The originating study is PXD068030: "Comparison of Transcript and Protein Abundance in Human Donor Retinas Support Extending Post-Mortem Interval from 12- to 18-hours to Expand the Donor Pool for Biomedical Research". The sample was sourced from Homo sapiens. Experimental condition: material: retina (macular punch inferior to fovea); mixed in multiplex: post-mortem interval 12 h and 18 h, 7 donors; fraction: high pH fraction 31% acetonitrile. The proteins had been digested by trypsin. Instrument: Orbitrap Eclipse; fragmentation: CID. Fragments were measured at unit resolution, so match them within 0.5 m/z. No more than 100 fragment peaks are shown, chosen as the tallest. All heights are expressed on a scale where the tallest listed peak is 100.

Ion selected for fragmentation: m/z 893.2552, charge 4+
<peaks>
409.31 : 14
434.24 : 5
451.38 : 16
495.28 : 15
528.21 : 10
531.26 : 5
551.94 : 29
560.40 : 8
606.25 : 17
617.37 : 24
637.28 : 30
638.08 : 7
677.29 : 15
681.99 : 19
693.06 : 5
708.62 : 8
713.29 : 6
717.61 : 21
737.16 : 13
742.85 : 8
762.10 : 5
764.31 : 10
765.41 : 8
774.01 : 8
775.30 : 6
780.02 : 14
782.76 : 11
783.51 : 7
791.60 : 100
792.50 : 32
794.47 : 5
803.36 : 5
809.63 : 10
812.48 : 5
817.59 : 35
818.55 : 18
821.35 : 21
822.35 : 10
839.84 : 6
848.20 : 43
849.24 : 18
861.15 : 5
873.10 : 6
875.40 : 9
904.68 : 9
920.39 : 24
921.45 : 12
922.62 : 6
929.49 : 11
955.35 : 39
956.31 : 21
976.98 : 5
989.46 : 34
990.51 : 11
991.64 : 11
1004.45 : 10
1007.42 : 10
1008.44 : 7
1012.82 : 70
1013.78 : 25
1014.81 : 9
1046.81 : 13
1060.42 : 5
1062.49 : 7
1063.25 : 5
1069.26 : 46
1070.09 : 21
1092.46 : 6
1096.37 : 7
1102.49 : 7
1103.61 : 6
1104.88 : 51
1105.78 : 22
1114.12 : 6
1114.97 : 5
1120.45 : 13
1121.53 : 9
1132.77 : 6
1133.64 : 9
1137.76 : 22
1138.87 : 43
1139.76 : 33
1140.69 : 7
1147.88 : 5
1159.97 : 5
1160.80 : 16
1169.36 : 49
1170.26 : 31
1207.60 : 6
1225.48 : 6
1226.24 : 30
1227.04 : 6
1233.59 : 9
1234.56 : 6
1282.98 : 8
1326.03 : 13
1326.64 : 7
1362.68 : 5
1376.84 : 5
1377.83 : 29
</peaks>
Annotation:
791.60 → y11^2
1012.82 → y15^2
1104.88 → y17^2
1169.36 → y18^2
1069.26 → y16^2
848.20 → y12^2
955.35 → y14^2
817.59 → y4
637.28 → y14^3
920.39 → b7
821.35 → b6
818.55 → y4 iso1
606.25 → b3
677.29 → b4
409.31 → y4^2
780.02 → y18^3
1120.45 → b9
1326.03 → y21^2
921.45 → b7 iso1
929.49 → b16-H2O^2
1007.42 → b8
822.35 → b6 iso1
764.31 → b5
1133.64 → b20-H2O^2
904.68 → y13^2
1121.53 → b9 iso1
1233.59 → b10
1008.44 → b8 iso1
1102.49 → b9-H2O
1234.56 → b10 iso1
803.36 → b6-H2O
434.24 → b1
1362.68 → b11
What it could be:
1. (tmtpro)-EGN(deam)ASGVSLLEALDTILPPTRPTDK(tmtpro)PLR, probability 95%
Chemical formula: C145[13C]14H267N37[15N]4O50
Theoretical neutral mass: 3568.9962 Da
Bond coverage: 17 of 27
Taxon: Homo sapiens
Measured neutral mass: 3568.992 Da